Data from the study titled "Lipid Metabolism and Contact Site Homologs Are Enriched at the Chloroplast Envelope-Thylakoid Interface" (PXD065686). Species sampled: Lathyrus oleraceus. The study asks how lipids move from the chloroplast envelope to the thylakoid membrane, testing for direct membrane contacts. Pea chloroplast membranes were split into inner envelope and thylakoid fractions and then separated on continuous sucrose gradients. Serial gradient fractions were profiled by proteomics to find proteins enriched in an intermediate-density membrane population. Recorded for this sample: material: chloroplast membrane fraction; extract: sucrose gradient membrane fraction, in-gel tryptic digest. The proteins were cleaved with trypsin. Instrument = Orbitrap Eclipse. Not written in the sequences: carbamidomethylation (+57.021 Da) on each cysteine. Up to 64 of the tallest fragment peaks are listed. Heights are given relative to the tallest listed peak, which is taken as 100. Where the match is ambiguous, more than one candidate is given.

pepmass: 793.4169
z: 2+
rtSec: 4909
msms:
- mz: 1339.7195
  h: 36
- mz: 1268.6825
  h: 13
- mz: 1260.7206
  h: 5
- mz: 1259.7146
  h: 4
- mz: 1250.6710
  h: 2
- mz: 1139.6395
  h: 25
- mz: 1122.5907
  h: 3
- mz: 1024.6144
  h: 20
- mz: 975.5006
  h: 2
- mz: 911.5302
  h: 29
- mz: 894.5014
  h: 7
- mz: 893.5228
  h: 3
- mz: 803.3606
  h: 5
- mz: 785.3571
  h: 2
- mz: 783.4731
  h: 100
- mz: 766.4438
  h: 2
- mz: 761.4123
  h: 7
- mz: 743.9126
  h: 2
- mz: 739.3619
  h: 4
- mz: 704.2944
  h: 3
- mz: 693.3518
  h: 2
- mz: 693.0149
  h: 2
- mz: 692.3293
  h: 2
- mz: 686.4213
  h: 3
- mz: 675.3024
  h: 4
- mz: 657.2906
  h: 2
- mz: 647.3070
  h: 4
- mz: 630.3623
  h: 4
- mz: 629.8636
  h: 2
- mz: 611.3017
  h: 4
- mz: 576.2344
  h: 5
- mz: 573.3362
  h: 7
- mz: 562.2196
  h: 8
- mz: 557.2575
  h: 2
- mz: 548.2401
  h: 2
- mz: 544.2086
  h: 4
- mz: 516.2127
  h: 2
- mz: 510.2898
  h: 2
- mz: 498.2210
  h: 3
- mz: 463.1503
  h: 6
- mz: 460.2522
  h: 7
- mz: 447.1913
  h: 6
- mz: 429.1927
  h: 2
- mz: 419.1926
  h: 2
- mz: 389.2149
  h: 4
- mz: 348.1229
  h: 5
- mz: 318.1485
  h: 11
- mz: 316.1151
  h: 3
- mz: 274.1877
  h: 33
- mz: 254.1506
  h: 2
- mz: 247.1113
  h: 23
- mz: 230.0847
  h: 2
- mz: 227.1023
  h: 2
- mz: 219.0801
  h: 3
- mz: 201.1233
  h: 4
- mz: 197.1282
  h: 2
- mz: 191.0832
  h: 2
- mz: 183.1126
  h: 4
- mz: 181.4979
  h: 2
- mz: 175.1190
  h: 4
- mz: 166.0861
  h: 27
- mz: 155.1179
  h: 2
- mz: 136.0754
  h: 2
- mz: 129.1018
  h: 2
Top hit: VM(+15.99)AEDLQPLLADVR
ID confidence: 0.99
Mods: oxidation on M2
Protein: Protein TRIGALACTOSYLDIACYLGLYCEROL 2 (KIW84_055277, A0A9D4WXR6)
Residues: 270-283
Neutral mass: 1584.819 Da
Order not fixed by the main ion series: V1-M2
Fragment annotation:
m/z 175.1190: y1
m/z 183.1126: b2-64
m/z 191.0832: int M(+15.99)A-28
m/z 219.0801: int M(+15.99)A
m/z 247.1113: b2
m/z 254.1506: b3-64
m/z 274.1877: y2
m/z 316.1151: int AED
m/z 318.1485: b3
m/z 348.1229: int M(+15.99)AE
m/z 389.2149: y3
m/z 447.1913: b4
m/z 460.2522: y4
m/z 463.1503: int M(+15.99)AED
m/z 498.2210: b5-64
m/z 510.2898: int PLLAD
m/z 544.2086: b5-18
m/z 562.2196: b5
m/z 573.3362: y5
m/z 611.3017: b6-64
m/z 647.3070: a6
m/z 657.2906: b6-18
m/z 675.3024: b6
m/z 686.4213: y6
m/z 739.3619: b7-64
m/z 766.4438: y7-17
m/z 783.4731: y7
m/z 785.3571: b7-18
m/z 803.3606: b7
m/z 893.5228: y8-18
m/z 894.5014: y8-17
m/z 911.5302: y8
m/z 1024.6144: y9
m/z 1139.6395: y10
m/z 1250.6710: y11-18
m/z 1268.6825: y11
m/z 1339.7195: y12